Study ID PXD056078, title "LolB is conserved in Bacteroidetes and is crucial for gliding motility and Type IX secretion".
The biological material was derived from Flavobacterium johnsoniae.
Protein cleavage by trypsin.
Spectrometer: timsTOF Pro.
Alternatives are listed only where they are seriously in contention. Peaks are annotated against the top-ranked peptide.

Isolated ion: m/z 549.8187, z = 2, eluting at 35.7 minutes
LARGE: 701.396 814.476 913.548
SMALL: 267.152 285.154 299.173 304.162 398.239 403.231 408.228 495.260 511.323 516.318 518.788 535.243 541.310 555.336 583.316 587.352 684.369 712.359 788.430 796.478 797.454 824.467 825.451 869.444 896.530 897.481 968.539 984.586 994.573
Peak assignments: 304.162 -> y2 +ER, 403.231 -> y3 +V, 516.318 -> y4 +L, 587.352 -> y5 +A, 701.396 -> y6 +N, 814.476 -> y7 +L, 913.548 -> y8 +V, 984.586 -> y9 +A, 285.154 -> b3 +NAV, 398.239 -> b4 +L, 583.316 -> b6 +NA, 684.369 -> y6-NH3, 797.454 -> y7-NH3, 495.260 -> b5-NH3, 541.310 -> parent-NH3++, 299.173 -> int(LNA)
Suggested sequence: NAVLNALVER
Certainty: high
Modifications: none | Molecular formula: C47H83N15O15 | Theoretical neutral mass: 1097.6193 Da | Explained intensity: 85% | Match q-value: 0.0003 | Precursor neutral mass: 1097.623 Da | Cleavage: one end was not made by the enzyme